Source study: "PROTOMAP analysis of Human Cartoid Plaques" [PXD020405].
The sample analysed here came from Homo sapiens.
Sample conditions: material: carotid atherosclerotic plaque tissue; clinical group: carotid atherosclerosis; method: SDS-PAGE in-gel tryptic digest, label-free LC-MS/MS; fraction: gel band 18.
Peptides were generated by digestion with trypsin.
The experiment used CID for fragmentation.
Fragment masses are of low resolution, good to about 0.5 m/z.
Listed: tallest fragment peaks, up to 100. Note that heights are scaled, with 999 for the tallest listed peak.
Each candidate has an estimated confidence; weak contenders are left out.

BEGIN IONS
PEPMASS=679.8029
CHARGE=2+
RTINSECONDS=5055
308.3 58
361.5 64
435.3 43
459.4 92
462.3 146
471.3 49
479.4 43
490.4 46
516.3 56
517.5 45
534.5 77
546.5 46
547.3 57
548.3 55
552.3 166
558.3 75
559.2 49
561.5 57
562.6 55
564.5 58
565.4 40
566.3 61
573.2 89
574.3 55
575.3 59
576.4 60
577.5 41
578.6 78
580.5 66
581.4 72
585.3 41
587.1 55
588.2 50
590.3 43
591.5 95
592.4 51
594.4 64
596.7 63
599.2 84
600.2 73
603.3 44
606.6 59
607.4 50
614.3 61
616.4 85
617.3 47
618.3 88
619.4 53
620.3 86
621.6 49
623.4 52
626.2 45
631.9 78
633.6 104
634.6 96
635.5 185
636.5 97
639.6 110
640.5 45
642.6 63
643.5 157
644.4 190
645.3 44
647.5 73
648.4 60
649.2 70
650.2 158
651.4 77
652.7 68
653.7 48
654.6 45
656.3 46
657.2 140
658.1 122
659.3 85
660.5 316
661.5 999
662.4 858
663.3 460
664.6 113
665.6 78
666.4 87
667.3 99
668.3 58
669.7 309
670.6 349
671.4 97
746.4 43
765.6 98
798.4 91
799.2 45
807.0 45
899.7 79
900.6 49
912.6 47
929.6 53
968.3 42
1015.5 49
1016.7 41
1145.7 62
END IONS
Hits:
* LTESYC(+71.04)ETWR | outside chance
Ions assigned: 361.5 [y2], 462.3 [y3], 591.5 [y4], 765.6 [y5], 1015.5 [y7], 573.2 [y8^2], 594.4 [b5], 576.4 [b5-18], 670.6 [parent-18^2]